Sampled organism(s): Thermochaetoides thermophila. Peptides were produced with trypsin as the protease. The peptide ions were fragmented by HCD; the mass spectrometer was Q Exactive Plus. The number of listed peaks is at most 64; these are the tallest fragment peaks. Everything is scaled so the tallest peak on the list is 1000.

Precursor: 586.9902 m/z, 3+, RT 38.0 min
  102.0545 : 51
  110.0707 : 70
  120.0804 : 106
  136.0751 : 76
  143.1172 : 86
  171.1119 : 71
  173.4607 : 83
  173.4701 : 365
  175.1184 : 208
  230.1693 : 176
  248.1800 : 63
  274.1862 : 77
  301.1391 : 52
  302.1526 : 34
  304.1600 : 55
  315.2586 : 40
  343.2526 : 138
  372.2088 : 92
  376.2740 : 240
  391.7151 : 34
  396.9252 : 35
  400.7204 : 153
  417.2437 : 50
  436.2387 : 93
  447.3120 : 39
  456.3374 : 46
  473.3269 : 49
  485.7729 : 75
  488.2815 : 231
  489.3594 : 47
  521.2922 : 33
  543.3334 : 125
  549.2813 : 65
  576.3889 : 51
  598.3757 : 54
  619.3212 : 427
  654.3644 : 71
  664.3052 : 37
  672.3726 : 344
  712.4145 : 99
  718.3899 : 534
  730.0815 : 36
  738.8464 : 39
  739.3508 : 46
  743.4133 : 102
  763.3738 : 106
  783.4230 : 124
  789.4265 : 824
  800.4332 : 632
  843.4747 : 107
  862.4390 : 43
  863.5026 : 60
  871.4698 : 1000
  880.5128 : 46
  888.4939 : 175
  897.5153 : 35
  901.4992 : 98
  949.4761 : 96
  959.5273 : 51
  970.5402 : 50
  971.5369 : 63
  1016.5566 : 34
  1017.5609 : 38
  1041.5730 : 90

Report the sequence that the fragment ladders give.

The precursor m/z of 586.9902 at charge 3+ translates to a neutral mass of 1757.949 Da.

In the y series, reading runs from the C-terminus and begins at water plus a proton (19.018):
y1 175.1184: +156.1006 = R
y2 304.1600: +129.0416 = E
y3 417.2437: +113.0837 = L/I
y4 488.2815: +71.0378 = A
y5 619.3212: +131.0397 = M
y6 718.3899: +99.0687 = V
y7 789.4265: +71.0366 = A
y8 888.4939: +99.0674 = V
y9 959.5273: +71.0334 = A
y10 1016.5566: +57.0293 = G
From the final y ion to the whole peptide (MH+): 742.40 = residues left unassigned

From the N-terminus, the b series, with one proton (1.007) as its origin:
b1 343.2526: +342.2453 = L/I with the terminal +229.16
b3 543.3334: +200.0808 = possibly A + E (order not shown)
b4 672.3726: +129.0392 = E
b5 743.4133: +71.0407 = A
b6 800.4332: +57.0199 = G
b7 871.4698: +71.0366 = A
b8 970.5402: +99.0704 = V
b9 1041.5730: +71.0328 = A

From these steps alone: [TMT6plex]-L{200.0808}EAGAVAVMALER. Each L may be isoleucine.

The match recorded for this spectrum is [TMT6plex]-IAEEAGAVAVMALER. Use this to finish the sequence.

200.0808 = AE (calculated 200.080)
Its calculated mass is 1757.955 Da, and the precursor gives 1757.949.

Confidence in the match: very strong, 99%
Annotation: {"y1": 175.12, "y2": 304.16, "y3": 417.24, "y4": 488.28, "y5": 619.32, "y6": 718.39, "y7": 789.43, "y8": 888.49, "y9": 959.53, "y10": 1016.56, "b1": 343.25, "b3": 543.33, "b4": 672.37, "b5": 743.41, "b6": 800.43, "b7": 871.47, "b8": 970.54, "b9": 1041.57, "y8-NH3²⁺": 436.24, "b4-H2O": 654.36, "a1": 315.26, "a7": 843.47, "internal AV-CO": 143.12, "internal AV": 171.11, "internal AVM": 302.15, "imm. E": 102.05, "intact tag": 230.17, "y10 isotope": 1017.56}